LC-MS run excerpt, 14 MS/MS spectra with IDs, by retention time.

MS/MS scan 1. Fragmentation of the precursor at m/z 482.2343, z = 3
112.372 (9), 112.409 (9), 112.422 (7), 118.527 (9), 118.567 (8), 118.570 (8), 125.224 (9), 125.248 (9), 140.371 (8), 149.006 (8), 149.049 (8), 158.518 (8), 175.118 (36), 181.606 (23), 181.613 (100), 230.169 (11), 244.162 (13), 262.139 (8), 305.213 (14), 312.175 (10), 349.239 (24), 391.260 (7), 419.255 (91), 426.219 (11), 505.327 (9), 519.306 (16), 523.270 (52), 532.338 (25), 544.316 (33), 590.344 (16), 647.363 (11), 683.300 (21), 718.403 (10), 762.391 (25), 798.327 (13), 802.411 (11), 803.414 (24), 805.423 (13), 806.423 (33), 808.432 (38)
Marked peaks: 419.255 b1; 523.270 y4; 175.118 y1; 762.391 b4; 532.338 b2; 683.300 y5; 305.213 intact tag; 798.327 y6; 647.363 b3; 426.219 y3; 312.175 y2; 262.139 y4²⁺; 391.260 a1
Candidate peptides:
1. [TMTpro]-NIDDC[Carbamidomethyl]PNHR	99%
Precursor error: -2.7 ppm | Bonds covered: 8 of 8 | Order not shown by the fragments: none

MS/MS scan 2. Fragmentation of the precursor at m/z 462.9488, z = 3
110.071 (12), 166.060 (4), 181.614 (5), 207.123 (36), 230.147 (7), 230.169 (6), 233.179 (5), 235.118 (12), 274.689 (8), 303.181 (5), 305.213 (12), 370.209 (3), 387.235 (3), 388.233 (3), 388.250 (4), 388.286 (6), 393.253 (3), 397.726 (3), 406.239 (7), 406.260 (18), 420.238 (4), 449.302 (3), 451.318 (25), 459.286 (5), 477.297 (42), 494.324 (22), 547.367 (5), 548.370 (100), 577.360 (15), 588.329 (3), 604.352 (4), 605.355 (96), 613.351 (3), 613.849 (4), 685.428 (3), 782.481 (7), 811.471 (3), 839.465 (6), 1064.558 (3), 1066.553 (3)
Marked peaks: 548.370 y2; 605.355 b3; 477.297 b2; 207.123 internal PH-CO; 451.318 y1; 406.260 b1; 577.360 a3; 110.071 Imm-H; 305.213 intact tag; 235.118 internal PH; 274.689 y2²⁺; 782.481 y4; 839.465 b5; 459.286 b2-H2O; 420.238 b5²⁺; 449.302 a2; 685.428 y3; 811.471 a5; 588.329 b3-NH3
Candidate peptides:
1. [TMTpro]-TAQPHPK[TMTpro]	99%
Precursor error: -2.2 ppm | Bonds covered: 6 of 6 | Order not shown by the fragments: none

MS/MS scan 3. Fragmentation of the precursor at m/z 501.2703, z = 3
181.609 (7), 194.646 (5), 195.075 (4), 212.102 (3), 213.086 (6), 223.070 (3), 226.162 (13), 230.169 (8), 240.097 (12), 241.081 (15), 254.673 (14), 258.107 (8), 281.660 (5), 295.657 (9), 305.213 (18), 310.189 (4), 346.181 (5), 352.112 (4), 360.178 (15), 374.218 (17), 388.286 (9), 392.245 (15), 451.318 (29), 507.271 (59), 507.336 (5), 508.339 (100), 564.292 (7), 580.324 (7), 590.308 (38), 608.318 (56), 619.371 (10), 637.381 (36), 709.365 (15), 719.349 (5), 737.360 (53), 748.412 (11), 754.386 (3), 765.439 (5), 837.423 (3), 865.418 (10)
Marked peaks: 508.339 y2; 507.271 b2; 608.318 b3; 737.360 b4; 590.308 b3-H2O; 637.381 y3; 451.318 y1; 305.213 intact tag; 374.218 y4-H2O²⁺; 392.245 b1; 709.365 a4; 254.673 y2²⁺; 226.162 y1²⁺; 240.097 internal EQ-H2O; 748.412 y4-NH3; 865.418 b5; 619.371 y3-H2O; 258.107 internal EQ; 580.324 a3; 765.439 y4; 719.349 b4-H2O; 310.189 y3-H2O²⁺; 837.423 a5
Candidate peptides:
1. [TMTpro]-SDTEQEGK[TMTpro]	99%
Precursor error: -1.7 ppm | Bonds covered: 7 of 7 | Order not shown by the fragments: none

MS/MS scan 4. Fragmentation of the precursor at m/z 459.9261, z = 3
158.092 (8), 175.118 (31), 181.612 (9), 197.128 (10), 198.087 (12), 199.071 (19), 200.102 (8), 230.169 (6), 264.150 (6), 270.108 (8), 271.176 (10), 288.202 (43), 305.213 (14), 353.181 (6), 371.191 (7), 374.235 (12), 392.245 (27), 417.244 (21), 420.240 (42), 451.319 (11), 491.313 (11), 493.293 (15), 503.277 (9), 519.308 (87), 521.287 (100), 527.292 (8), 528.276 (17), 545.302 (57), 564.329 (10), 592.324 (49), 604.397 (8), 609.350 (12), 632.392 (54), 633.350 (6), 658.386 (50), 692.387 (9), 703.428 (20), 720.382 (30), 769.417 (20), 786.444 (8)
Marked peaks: 521.287 b2; 545.302 y4; 658.386 y5; 592.324 b3; 288.202 y2; 420.240 y7-H2O²⁺; 175.118 y1; 720.382 b4; 392.245 b1; 417.244 y3; 769.417 y6-NH3; 528.276 y4-NH3; 493.293 a2; 305.213 intact tag; 564.329 a3; 271.176 y2-NH3; 692.387 a4; 503.277 b2-H2O; 200.102 internal AQ; 158.092 y1-NH3; 786.444 y6; 527.292 y4-H2O; 371.191 internal LQE; 264.150 y4-H2O²⁺; 353.181 internal LQE-H2O
Candidate peptides:
1. [TMTpro]-SEAQLQEIR	99%
Precursor error: -1.4 ppm | Bonds covered: 8 of 8 | Order not shown by the fragments: none

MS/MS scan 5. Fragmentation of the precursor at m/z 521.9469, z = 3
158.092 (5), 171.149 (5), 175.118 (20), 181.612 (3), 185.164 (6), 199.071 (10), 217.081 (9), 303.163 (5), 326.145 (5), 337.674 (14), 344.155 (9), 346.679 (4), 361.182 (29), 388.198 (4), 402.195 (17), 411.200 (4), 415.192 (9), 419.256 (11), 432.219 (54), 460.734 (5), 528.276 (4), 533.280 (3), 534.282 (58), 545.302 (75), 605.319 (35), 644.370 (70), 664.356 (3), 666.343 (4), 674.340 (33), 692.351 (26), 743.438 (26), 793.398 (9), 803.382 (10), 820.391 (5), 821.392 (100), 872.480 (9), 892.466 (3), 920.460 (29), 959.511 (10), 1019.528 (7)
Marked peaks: 821.392 b5; 545.302 y5; 644.370 y6; 534.282 b2; 432.219 y4; 605.319 b3; 674.340 b4-H2O; 361.182 y3; 920.460 b6; 692.351 b4; 743.438 y7; 175.118 y1; 419.256 b1; 199.071 internal SE-H2O; 803.382 b5-H2O; 959.511 y9; 793.398 a5; 415.192 y4-NH3; 872.480 y8; 217.081 internal SE; 344.155 y3-NH3; 1019.528 b7; 158.092 y1-NH3; 528.276 y5-NH3; 892.466 a6; 664.356 a4
Candidate peptides:
1. [TMTpro]-NDASEVVLAGER	99%
Precursor error: -2.3 ppm | Bonds covered: 10 of 11 | Order not shown by the fragments: G10-E11

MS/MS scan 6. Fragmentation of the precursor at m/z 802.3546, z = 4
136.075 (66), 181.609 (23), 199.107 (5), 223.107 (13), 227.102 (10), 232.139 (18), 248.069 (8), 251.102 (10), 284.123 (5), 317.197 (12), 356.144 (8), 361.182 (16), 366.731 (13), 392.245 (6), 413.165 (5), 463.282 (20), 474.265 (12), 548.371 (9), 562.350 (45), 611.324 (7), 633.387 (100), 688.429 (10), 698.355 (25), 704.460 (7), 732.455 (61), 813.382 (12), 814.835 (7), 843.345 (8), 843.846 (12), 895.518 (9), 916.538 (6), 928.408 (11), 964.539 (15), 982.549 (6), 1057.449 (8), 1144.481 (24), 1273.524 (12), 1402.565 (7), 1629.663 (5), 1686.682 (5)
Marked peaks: 633.387 b4; 136.075 Imm-Y; 732.455 b5; 562.350 b3; 698.355 y6; 1144.481 y10; 463.282 b2; 232.139 y2; 361.182 y3; 964.539 b7-H2O; 223.107 internal YS-CO; 1273.524 y11; 843.846 y15²⁺ M+1; 474.265 y4; 813.382 y7; 928.408 y8; 227.102 internal PE; 251.102 internal YS; 895.518 b6; 248.069 internal SC[Carbamidomethyl]; 356.144 internal PEE; 843.345 y15²⁺; 1057.449 y9; 611.324 y5; 704.460 a5; 814.835 y14²⁺; 1402.565 y12; 982.549 b7; 392.245 b1; 284.123 internal EGP; 199.107 internal PE-CO; 413.165 internal EGPE
Candidate peptides:
1. [TMTpro]-SAVAVYSYSC[Carbamidomethyl]EGPEEESEDDSHLEGR	99%
Precursor error: -1.9 ppm | Bonds covered: 20 of 25 | Order not shown by the fragments: Y8-E11, P13-E14, G25-R26

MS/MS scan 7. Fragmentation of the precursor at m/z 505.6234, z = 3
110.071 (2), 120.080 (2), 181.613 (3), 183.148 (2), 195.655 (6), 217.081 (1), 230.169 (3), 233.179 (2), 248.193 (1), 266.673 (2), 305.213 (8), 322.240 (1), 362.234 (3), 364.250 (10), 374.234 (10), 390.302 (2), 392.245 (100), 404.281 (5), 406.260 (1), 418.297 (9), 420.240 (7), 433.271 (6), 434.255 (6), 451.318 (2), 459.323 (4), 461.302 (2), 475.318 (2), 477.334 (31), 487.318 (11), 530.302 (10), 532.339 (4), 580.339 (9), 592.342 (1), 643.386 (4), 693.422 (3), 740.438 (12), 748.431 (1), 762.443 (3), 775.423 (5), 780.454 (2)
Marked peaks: 740.438 y7; 530.302 y5; 418.297 b1; 305.213 intact tag; 775.423 b4; 532.339 b2; 643.386 y6; 390.302 a1
Candidate peptides:
1. [TMTpro]-INQDPLGIQGR	99%
Precursor error: -3.5 ppm | Bonds covered: 5 of 10 | Order not shown by the fragments: Q3-D4, G7-R11

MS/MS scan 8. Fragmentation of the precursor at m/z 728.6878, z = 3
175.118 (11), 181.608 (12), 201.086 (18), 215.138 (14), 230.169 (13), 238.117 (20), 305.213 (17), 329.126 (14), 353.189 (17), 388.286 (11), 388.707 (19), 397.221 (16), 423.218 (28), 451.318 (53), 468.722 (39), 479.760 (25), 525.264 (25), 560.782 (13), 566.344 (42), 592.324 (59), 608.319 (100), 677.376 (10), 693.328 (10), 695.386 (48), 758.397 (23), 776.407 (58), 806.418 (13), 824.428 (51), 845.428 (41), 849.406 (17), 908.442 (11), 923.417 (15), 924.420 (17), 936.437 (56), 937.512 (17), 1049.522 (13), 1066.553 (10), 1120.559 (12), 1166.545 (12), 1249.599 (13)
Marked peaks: 592.324 b3; 305.213 intact tag; 924.420 y7 M+1; 849.406 b5; 923.417 y7; 175.118 y1; 693.328 y5
Candidate peptides:
1. [TMTpro]-TGEPC[Carbamidomethyl]VAELTEENFQR	90%
Precursor error: -3.4 ppm | Bonds covered: 5 of 15 | Order not shown by the fragments: T1-E3, P4-C5, V6-L9, T10-E11, E12-Q15

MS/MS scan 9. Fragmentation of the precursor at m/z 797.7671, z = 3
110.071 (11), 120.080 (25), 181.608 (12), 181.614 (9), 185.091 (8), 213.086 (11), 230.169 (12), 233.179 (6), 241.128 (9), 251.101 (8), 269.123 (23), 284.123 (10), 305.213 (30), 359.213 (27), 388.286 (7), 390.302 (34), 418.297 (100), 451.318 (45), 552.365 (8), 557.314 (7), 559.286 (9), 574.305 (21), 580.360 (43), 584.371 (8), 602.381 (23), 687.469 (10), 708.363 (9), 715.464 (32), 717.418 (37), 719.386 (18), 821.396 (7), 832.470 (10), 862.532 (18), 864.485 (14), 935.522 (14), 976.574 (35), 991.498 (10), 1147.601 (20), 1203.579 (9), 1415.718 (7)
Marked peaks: 418.297 b1; 451.318 y1; 580.360 y2; 717.418 y3; 976.574 b6; 390.302 a1; 715.464 b4; 305.213 intact tag; 359.213 y3²⁺; 120.080 Imm-F; 269.123 internal NPG; 602.381 b3; 574.305 y7²⁺; 1147.601 y7; 862.532 b5; 935.522 y5; 864.485 y4; 213.086 internal PD; 110.071 Imm-H; 284.123 internal PDA; 687.469 a4; 708.363 y10²⁺; 559.286 internal PSLFN; 185.091 internal PS; 584.371 b3-H2O; 1415.718 y10
Candidate peptides:
1. [TMTpro]-LPSLFNPGNPDAFHEK[TMTpro]	99%
Precursor error: -3.6 ppm | Bonds covered: 11 of 15 | Order not shown by the fragments: P2-S3, P7-N9, P10-D11

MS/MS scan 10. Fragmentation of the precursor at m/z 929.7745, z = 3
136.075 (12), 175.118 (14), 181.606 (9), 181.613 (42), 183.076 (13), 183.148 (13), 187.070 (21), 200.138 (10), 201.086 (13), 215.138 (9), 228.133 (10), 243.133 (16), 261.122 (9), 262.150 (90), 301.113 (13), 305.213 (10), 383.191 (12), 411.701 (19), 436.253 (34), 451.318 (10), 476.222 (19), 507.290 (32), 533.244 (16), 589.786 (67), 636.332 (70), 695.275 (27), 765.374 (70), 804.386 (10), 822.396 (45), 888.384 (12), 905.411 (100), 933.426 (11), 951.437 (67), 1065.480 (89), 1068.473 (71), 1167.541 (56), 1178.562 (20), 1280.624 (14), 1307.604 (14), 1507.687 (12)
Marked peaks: 905.411 y8; 262.150 y2; 1065.480 b7; 1068.473 y9; 636.332 b3; 765.374 b4; 951.437 b6; 1167.541 y10; 822.396 b5; 436.253 b1; 507.290 b2; 695.275 y6; 187.070 internal EG; 1178.562 b8; 243.133 internal LE; 1307.604 b9; 175.118 y1; 1280.624 y11; 183.076 internal AE-H2O; 201.086 internal AE; 301.113 internal GEN; 888.384 y8-NH3; 136.075 Imm-Y; 1507.687 b11; 933.426 b6-H2O; 200.138 internal NL-CO; 804.386 b5-H2O; 305.213 intact tag; 228.133 internal NL; 215.138 internal IT; 261.122 internal YP
Candidate peptides:
1. [TMTpro]-MAEEGENLEAEIVYPITC[Carbamidomethyl]GDSR	99%
Precursor error: -1.7 ppm | Bonds covered: 16 of 21 | Order not shown by the fragments: A10-E11, P15-I16, T17-D20

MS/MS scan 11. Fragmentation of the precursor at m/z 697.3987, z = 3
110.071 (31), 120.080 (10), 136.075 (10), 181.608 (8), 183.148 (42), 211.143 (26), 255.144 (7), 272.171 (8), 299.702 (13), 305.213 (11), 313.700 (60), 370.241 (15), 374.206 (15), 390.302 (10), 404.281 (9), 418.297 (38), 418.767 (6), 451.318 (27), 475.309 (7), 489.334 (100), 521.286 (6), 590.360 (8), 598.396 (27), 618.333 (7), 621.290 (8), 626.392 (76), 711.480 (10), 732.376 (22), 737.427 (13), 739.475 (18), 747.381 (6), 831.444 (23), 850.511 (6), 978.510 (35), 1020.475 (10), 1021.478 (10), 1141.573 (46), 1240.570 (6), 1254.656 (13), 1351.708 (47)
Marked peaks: 489.334 b2; 626.392 b3; 313.700 b3²⁺; 1351.708 y11; 1141.573 y9; 183.148 internal IP-CO; 418.297 b1; 978.510 y8; 110.071 Imm-H; 598.396 a3; 211.143 internal IP; 831.444 y7; 732.376 y6; 739.475 b4; 370.241 b4²⁺; 374.206 internal PLY; 1254.656 y10; 305.213 intact tag; 711.480 a4; 120.080 Imm-F; 390.302 a1; 136.075 Imm-Y; 272.171 y2; 255.144 y2-NH3; 618.333 y5; 475.309 b6²⁺; 418.767 b5²⁺
Candidate peptides:
1. [TMTpro]-IAHIPLYFVNAQFPR	99%
Precursor error: -2.6 ppm | Bonds covered: 11 of 14 | Order not shown by the fragments: A11-F13, P14-R15

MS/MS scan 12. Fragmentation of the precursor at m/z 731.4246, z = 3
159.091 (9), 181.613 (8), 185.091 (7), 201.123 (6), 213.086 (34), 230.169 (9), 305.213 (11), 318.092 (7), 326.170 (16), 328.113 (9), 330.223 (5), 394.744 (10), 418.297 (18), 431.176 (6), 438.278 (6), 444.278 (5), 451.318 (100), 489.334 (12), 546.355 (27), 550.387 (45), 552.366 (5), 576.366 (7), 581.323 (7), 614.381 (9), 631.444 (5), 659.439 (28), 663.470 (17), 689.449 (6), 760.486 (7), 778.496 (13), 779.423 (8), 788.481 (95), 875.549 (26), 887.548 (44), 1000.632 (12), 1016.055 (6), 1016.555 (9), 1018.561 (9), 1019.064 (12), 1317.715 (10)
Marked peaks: 451.318 y1; 788.481 b5; 550.387 y2; 887.548 b6; 213.086 internal DP; 659.439 b4; 546.355 b3; 875.549 y5; 418.297 b1; 663.470 y3; 326.170 internal PDL; 778.496 y4; 489.334 b2; 1000.632 b7; 305.213 intact tag; 1317.715 b10; 328.113 internal DDP; 318.092 internal SDD; 760.486 y4-H2O; 185.091 internal DP-CO; 438.278 y5²⁺; 431.176 internal LSDD; 201.123 internal LS; 631.444 a4
Candidate peptides:
1. [TMTpro]-LAGLEVLSDDPDLVK[TMTpro]	99%
Precursor error: -3.5 ppm | Bonds covered: 12 of 14 | Order not shown by the fragments: S8-D10

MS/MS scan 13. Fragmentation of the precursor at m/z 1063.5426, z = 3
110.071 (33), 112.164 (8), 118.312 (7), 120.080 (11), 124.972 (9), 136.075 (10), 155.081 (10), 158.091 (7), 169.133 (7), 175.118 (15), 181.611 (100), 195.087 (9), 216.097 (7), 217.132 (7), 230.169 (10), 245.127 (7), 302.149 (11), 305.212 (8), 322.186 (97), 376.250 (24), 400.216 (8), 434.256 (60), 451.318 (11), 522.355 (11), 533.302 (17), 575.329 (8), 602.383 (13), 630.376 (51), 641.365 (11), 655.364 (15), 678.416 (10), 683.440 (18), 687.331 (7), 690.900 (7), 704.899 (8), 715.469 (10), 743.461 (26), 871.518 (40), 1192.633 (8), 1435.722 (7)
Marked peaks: 322.186 y2; 434.256 b1; 630.376 b3; 871.518 b5; 110.071 Imm-H; 743.461 b4; 533.302 b7²⁺; 655.364 b9²⁺; 175.118 y1; 602.383 a3; 302.149 internal GPF; 120.080 Imm-F; 155.081 internal GP; 715.469 a4; 195.087 internal HG; 400.216 internal ISQA; 704.899 b10²⁺; 575.329 internal PVIQH; 305.212 intact tag; 216.097 internal NT; 217.132 internal PF-CO; 245.127 internal PF; 158.091 y1-NH3
Candidate peptides:
1. [TMTpro]-EPVIQHGPFVMNTNEEISQAILDFR	90%
Precursor error: -7.4 ppm | Bonds covered: 9 of 24 | Order not shown by the fragments: P2-V3, H6-G7, P8-F9, M11-D23

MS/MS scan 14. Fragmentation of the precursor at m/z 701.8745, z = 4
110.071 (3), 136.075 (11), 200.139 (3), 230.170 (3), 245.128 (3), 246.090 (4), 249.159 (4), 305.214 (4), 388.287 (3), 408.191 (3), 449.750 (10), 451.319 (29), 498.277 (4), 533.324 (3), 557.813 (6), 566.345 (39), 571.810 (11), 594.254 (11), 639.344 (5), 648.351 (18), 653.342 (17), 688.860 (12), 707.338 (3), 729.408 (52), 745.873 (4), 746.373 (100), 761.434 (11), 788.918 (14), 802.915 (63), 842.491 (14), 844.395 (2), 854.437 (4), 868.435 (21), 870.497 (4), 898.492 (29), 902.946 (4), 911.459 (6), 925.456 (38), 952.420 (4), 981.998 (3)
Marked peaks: 746.373 b10²⁺; 802.915 b11²⁺; 729.408 y3; 566.345 y2; 925.456 b13²⁺; 898.492 b5; 451.319 y1; 868.435 b12²⁺; 648.351 b3; 653.342 b8²⁺; 842.491 y4; 688.860 b9²⁺; 761.434 b4; 571.810 b7²⁺; 136.075 Imm-Y; 594.254 internal PFYAD; 449.750 b5²⁺; 870.497 a5; 246.090 internal MN; 305.214 intact tag; 498.277 b6²⁺; 981.998 b14²⁺; 533.324 b2; 245.128 internal PF; 707.338 internal PFYADL; 110.071 Imm-H; 408.191 internal PFY
Candidate peptides:
1. [TMTpro]-LDDIHPFYADLMNILYDK[TMTpro]	99%
Precursor error: -2.2 ppm | Bonds covered: 16 of 17 | Order not shown by the fragments: L1-D2

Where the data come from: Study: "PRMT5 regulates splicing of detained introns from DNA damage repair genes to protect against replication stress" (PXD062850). In terms of species, the sample is from Homo sapiens. Urea lysis, reduction and alkylation, chloroform-methanol precipitation, LysC/trypsin digestion, TMT labelling, basic pH reversed-phase fractionation (96 concatenated to 24, 12 analysed), LC-MS/MS on Orbitrap Eclipse. Experimental condition: material: Merkel cell carcinoma cells. Peptides were produced with trypsin as the protease. Fragmentation: HCD; instrument: Orbitrap Eclipse.